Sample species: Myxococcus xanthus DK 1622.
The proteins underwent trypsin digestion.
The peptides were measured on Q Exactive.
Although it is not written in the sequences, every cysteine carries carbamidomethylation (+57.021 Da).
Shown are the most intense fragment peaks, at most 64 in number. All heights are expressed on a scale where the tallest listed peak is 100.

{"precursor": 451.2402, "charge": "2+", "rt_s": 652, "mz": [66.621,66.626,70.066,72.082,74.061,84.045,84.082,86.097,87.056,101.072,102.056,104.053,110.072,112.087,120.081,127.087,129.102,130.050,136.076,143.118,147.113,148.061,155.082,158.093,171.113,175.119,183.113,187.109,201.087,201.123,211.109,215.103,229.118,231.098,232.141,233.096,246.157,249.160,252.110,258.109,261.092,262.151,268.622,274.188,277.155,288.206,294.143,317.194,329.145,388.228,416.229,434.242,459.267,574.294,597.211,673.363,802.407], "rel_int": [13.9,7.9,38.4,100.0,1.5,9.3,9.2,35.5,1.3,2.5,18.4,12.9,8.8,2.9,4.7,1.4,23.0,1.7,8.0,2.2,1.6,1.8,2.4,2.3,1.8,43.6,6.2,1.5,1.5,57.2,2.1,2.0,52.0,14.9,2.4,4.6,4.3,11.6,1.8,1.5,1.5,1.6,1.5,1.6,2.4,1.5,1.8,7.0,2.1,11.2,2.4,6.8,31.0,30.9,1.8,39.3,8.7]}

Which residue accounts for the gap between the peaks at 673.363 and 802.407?
Difference 129.044, in line with glutamate (E) (residue mass 129.043).

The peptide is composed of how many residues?
Its length is 9 residues.

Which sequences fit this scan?
VEVDAAAAR, 0.99

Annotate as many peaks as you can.
175.119 -> y1; 246.157 -> y2; 317.194 -> y3; 388.228 -> y4; 459.267 -> y5; 574.294 -> y6; 673.363 -> y7; 802.407 -> y8; 229.118 -> b2; 158.093 -> y1-NH3; 211.109 -> b2-H2O; 201.123 -> a2; 187.109 -> int. VD-CO; 215.103 -> int. VD; 258.109 -> int. DAA; 329.145 -> int. DAAA; 72.082 -> imm(V); 84.045 -> imm(E-H2O); 102.056 -> imm(E); 112.087 -> imm(R-NH3)

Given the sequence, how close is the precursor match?
Expected m/z 451.2405; deviation -0.7 ppm.

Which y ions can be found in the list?
y1, y2, y3, y4, y5, y6, y7 and y8.

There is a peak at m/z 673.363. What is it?
At m/z 673.363: y7, corresponding to the last 7 residues (VDAAAAR), charge 1+.

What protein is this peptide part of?
Cell division protein FtsK (MXAN_5187, Q1D1Y3), residues 142 to 150.